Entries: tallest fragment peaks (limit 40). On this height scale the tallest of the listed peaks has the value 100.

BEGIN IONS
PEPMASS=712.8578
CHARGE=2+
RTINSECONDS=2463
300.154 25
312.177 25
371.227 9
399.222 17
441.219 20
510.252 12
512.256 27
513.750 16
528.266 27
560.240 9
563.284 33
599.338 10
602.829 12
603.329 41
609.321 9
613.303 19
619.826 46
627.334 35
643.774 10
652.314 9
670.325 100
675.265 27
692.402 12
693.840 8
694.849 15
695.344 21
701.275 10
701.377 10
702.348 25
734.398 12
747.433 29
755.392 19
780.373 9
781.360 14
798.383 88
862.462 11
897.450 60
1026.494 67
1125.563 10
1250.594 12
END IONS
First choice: GELVEVQGTAEHR
Assignment confidence: near certain
Close rivals: none in contention
PTMs: none
Molecular formula: C59H97N19O22
Calculated monoisotopic mass: 1423.7056 Da
Error: -3.2 ppm
Share of listed intensity explained: 74%
Cleavages seen: 11 of 12
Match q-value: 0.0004
Precursor neutral mass: 1423.701 Da
Peak assignments:
b3	300.154
y2	312.177
a4	371.227
b4	399.222
y3	441.219
b5-H2O	510.252
y4	512.256
y9(2+)	513.750
b5	528.266
y10(2+)	563.284
a6	599.338
b6-H2O	609.321
y5	613.303
y11(2+)	619.826
b6	627.334
y6-H2O	652.314
y6	670.325
b7	755.392
y7-H2O	780.373
y7-NH3	781.360
y7	798.383
y8	897.450
y9	1026.494
y10	1125.563
b12	1250.594

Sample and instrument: Proteolytic enzyme: trypsin. Instrument used: LTQ Orbitrap Velos. Fragmentation used: CID.